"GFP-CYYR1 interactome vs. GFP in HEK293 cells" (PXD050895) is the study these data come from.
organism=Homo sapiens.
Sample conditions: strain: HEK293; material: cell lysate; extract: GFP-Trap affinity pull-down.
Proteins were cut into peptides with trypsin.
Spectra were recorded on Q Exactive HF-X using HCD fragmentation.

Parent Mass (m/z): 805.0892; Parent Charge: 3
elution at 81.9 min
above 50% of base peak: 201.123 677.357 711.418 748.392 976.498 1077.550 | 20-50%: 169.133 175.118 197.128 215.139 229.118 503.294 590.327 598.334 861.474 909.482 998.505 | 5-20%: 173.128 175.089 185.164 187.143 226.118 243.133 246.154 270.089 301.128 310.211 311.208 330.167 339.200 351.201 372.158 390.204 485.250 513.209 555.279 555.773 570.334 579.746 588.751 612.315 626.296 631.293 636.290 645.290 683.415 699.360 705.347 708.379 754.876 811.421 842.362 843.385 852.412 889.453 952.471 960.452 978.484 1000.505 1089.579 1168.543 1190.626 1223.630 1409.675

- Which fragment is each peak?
  173.13 is int(SL-CO), 175.12 is y1, 187.14 is int(LT-CO), 197.13 is int(LT-H2O), 201.12 is int(SL), 215.14 is int(LT), 226.12 is int(PGA), 229.12 is int(DL), 243.13 is b4(2+), 246.15 is y2, 301.13 is b2, 330.17 is int(LTD), 339.20 is int(PGAL), 485.25 is b4, 503.29 is y5, 513.21 is int(PSCPGA), 555.28 is int(PGALTD), 590.33 is y6, 598.33 is b5, 612.32 is b12(2+), 677.36 is y7, 699.36 is y15-H2O(2+), 708.38 is y15(2+), 711.42 is b6, 748.39 is y8, 861.47 is y9, 976.50 is y10, 998.51 is b9, 1077.55 is y11, 1190.63 is y12, 1223.63 is b12

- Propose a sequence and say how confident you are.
  YHALLIPSCPGALTDLASSGSLAR [secure, 99%]